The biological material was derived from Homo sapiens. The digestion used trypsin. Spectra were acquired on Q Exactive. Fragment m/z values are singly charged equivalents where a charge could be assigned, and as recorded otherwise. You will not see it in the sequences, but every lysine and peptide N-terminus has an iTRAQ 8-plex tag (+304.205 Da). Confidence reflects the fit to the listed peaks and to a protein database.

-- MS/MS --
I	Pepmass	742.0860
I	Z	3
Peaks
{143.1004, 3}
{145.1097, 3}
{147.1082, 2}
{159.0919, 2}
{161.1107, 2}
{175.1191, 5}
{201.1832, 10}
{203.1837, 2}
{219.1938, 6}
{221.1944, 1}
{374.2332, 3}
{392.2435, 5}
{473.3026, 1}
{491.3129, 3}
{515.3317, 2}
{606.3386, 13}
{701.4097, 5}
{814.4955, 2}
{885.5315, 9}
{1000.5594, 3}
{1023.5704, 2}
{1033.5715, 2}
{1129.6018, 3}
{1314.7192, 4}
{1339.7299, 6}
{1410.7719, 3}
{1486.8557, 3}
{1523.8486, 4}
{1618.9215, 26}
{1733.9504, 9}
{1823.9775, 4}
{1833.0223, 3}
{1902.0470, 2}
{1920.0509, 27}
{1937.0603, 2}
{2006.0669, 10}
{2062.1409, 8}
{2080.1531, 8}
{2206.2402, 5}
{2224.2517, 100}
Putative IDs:
  SVN[Deamidated]GKEDAIWNLLR	firm
Modified residues: deamidation on N3; Molecular formula: C85[13C]14H162N26[15N]2O29; Calculated mass: 2223.2473 Da; Precursor mass error: -5.0 ppm; Explained intensity: 75%; Protein match: Lactotransferrin (LTF, P02788); Observed mass: 2223.236 Da
Annotated peaks:
  159.0919 W immonium
  175.1191 y1
  392.2435 b1
  473.3026 b2-H2O
  491.3129 b2
  515.3317 y4
  606.3386 b3
  701.4097 y5
  814.4955 y6
  885.5315 y7
  1000.5594 y8
  1129.6018 y9
  1339.7299 b7
  1410.7719 b8
  1523.8486 b9
  1618.9215 y11
  1733.9504 y12
  1823.9775 b11
  1833.0223 y13
  1920.0509 b12-NH3
  1937.0603 b12
  2224.2517 p